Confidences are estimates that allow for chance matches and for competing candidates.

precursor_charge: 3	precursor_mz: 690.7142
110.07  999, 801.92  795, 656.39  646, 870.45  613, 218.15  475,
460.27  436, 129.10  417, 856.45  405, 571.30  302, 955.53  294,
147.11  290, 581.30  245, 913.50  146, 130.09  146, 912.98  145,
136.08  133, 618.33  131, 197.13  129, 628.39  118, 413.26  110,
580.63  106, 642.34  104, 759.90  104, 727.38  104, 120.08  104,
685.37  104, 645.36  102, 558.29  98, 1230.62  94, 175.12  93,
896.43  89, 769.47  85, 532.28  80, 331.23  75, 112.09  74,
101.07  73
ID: unidentified
Precursor neutral mass: 2069.121 Da

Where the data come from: The sample was obtained from Homo sapiens. Digested with trypsin. For these measurements the instrument was Q Exactive and fragmentation was done by HCD.